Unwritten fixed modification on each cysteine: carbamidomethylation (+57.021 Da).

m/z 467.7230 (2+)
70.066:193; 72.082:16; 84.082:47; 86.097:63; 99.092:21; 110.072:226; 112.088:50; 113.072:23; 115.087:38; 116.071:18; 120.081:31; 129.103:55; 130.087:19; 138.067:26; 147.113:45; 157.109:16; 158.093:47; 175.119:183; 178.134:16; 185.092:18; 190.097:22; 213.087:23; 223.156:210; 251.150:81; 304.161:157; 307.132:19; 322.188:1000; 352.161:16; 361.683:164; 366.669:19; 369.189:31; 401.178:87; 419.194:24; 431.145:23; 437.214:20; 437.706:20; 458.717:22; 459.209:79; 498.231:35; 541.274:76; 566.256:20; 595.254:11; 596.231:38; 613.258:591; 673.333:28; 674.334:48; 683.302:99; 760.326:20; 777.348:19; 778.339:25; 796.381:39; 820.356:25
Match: PDREDFR - high
Elemental formula: C39H59N13O14
Calculated mass: 933.4304 Da
Mass error: +1.1 ppm
Intensity explained: 65%
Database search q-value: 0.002
Protein: Uncharacterized protein (FRAAL6742, Q0RB23)
Position in protein: 10-16
Species: Frankia alni
Measured neutral mass: 933.431 Da
Stretches of unproven order: none
Annotation:
70.066:193 "immonium P"; 72.082:16 "unassigned"; 84.082:47 "unassigned"; 86.097:63 "unassigned"; 99.092:21 "unassigned"; 110.072:226 "unassigned"; 112.088:50 "immonium R-17"; 113.072:23 "unassigned"; 115.087:38 "unassigned"; 116.071:18 "unassigned"; 120.081:31 "immonium F"; 129.103:55 "unassigned"; 130.087:19 "unassigned"; 138.067:26 "unassigned"; 147.113:45 "unassigned"; 157.109:16 "y1-18"; 158.093:47 "y1-17"; 175.119:183 "y1"; 178.134:16 "unassigned"; 185.092:18 "a2"; 190.097:22 "unassigned"; 213.087:23 "b2"; 223.156:210 "unassigned"; 251.150:81 "unassigned"; 304.161:157 "unassigned"; 307.132:19 "b5^2"; 322.188:1000 "y2"; 352.161:16 "b3-17"; 361.683:164 "y5^2"; 366.669:19 "unassigned"; 369.189:31 "b3"; 401.178:87 "DRE internal"; 419.194:24 "y6^2"; 431.145:23 "unassigned"; 437.214:20 "y3"; 437.706:20 "unassigned"; 458.717:22 "precursor-18^2"; 459.209:79 "precursor-17^2"; 498.231:35 "b4"; 541.274:76 "unassigned"; 566.256:20 "y4"; 595.254:11 "unassigned"; 596.231:38 "b5-17"; 613.258:591 "b5"; 673.333:28 "unassigned"; 674.334:48 "unassigned"; 683.302:99 "unassigned"; 760.326:20 "b6"; 777.348:19 "unassigned"; 778.339:25 "unassigned"; 796.381:39 "unassigned"; 820.356:25 "y6-17"

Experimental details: The sample material stems from Frankia alni ACN14a. The sample: strain: ACN14a. The protein sample was treated with trypsin for digestion. Tandem mass spectra were obtained on Q Exactive.